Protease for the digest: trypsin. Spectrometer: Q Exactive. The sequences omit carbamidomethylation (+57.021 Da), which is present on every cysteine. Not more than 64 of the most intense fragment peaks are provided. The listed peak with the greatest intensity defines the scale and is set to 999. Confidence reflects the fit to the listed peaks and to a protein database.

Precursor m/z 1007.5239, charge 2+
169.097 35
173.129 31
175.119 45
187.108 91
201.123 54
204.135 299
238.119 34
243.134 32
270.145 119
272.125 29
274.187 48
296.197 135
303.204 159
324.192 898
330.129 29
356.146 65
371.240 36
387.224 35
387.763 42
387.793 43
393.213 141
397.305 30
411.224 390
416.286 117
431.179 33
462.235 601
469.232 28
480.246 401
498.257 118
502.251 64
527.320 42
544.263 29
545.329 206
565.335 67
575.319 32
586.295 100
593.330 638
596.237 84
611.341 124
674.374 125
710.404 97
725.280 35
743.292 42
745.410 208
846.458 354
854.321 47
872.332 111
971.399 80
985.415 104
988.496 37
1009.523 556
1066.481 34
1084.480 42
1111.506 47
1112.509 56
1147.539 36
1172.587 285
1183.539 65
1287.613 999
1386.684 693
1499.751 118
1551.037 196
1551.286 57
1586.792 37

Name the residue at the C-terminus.
Lysine [K].

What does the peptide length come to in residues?
Its length is 18 residues.

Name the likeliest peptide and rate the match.
QIVSSLVDYYTAEELVGK
Chance of being right: 99%

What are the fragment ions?
173.129 -> int SL-CO; 187.108 -> y2-NH3; 201.123 -> int SL; 204.135 -> y2; 243.134 -> int EL; 303.204 -> y3; 324.192 -> b3-NH3; 330.129 -> int AEE; 387.224 -> int IVSS; 411.224 -> b4-NH3; 416.286 -> y4; 431.179 -> int TAEE; 498.257 -> b5-NH3; 527.320 -> y5-H2O; 545.329 -> y5; 611.341 -> b6-NH3; 674.374 -> y6; 710.404 -> b7-NH3; 745.410 -> y7; 846.458 -> y8; 988.496 -> b9-NH3; 1009.523 -> y9; 1172.587 -> y10; 1287.613 -> y11; 1386.684 -> y12; 1586.792 -> y14

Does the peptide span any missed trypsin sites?
Missed cleavages: none.

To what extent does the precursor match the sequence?
By calculation the m/z is 1007.5226, which means an error of +1.3 ppm.

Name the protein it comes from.
Methionine--tRNA ligase (ygjH, A0A0B7GW21, Treponema phagedenis), residues 49 to 66 (other genes whose proteins hold it: 1).